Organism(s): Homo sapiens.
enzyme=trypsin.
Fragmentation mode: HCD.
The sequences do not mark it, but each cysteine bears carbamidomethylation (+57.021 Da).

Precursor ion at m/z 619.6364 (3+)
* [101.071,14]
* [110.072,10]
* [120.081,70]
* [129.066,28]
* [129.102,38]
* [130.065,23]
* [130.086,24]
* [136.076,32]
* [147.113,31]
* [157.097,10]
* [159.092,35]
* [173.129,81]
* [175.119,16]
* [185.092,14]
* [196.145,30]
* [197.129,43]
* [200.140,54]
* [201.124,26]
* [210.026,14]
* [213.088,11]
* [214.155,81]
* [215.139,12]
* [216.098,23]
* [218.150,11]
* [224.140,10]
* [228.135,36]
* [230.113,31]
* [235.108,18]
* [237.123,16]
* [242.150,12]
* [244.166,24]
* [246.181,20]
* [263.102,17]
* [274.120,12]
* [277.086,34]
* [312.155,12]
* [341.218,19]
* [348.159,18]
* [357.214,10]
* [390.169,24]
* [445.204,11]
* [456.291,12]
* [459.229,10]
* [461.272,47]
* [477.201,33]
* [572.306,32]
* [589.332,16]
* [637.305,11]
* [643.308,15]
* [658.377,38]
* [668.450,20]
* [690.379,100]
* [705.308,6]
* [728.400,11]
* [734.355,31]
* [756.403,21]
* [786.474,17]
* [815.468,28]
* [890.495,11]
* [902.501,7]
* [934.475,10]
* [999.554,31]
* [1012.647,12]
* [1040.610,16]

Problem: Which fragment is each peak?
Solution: 101.071 -> immonium Q; 120.081 -> immonium F; 129.102 -> y(1)-H2O; 130.086 -> y(1)-NH3; 147.113 -> y(1); 173.129 -> a(2); 201.124 -> b(2); 246.181 -> y(2); 348.159 -> b(3); 357.214 -> y(3)-NH3; 390.169 -> int. LM[+15.9949]E; 445.204 -> int. TQSQ; 461.272 -> y(4); 477.201 -> b(4); 572.306 -> y(5)-NH3; 589.332 -> y(5); 690.379 -> y(6); 705.308 -> b(6); 890.495 -> y(8)

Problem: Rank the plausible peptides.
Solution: SLM[+15.9949]EIDFDSITQSQVK (prob. 99%)